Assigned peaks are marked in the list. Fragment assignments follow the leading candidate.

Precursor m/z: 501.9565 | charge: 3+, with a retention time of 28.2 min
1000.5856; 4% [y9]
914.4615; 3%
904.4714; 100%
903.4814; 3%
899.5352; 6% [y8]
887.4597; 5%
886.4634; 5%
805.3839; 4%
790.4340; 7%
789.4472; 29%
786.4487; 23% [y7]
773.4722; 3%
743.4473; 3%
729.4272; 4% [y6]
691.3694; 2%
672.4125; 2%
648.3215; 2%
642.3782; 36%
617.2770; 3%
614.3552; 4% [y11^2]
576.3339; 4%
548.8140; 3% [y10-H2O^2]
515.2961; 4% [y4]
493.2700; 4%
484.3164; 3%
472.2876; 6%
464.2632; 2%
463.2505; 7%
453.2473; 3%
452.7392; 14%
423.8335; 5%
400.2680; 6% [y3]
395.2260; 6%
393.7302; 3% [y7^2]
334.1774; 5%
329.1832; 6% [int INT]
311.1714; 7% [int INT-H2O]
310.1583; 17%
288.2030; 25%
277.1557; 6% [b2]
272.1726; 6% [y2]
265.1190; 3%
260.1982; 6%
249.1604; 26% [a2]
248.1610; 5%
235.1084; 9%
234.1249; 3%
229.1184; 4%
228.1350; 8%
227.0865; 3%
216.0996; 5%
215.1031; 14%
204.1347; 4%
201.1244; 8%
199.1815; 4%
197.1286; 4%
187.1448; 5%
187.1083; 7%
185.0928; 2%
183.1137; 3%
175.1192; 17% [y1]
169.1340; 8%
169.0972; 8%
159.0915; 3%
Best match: YIINTIGTIDKPR (0.99)
Formula: C68H114N18O20
Calculated monoisotopic mass: 1502.8457 Da
Mass error: +1.3 ppm
Backbone bonds with an ion: 9 of 12
Precursor neutral mass: 1502.848 Da
Order not fixed by the main ion series: Y1-I2, I3-N4, T8-I9

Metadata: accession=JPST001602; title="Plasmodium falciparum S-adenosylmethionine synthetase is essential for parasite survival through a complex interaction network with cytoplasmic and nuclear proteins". Protein cleavage by trypsin. Fragmentation method: HCD.